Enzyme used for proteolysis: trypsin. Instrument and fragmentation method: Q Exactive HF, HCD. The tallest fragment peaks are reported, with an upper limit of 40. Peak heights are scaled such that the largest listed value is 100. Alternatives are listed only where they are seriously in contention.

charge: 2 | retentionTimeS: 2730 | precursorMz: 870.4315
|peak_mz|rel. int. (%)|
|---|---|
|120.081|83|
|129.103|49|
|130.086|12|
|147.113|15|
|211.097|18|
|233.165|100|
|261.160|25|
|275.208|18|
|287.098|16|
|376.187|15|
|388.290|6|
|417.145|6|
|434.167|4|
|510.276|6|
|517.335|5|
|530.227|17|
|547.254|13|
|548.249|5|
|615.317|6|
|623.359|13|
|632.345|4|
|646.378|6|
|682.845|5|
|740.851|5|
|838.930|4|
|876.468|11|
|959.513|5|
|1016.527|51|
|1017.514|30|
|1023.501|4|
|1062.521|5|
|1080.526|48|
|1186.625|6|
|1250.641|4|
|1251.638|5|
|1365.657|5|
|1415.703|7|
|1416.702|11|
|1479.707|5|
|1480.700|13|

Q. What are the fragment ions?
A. 120.081 (immonium F) | 129.103 (y(1)-18) | 130.086 (y(1)-17) | 147.113 (y(1)) | 233.165 (a(2)) | 261.160 (b(2)) | 275.208 (y(2)) | 287.098 (internal DNG) | 376.187 (b(3)) | 388.290 (y(3)) | 517.335 (y(4)) | 530.227 (b(5)-17) | 547.254 (b(5)) | 646.378 (y(5)) | 682.845 (y(12)^2) | 876.468 (y(7)) | 1016.527 (y(9)-64) | 1023.501 (y(8)) | 1062.521 (y(9)-18) | 1080.526 (y(9)) | 1250.641 (y(11)) | 1251.638 (y(11) 13C) | 1415.703 (y(13)-64) | 1416.702 (y(13)-64 13C) | 1479.707 (y(13))

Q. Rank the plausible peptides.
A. FIDNGIGM(+15.99)TEEEIKK
Confidence: 99%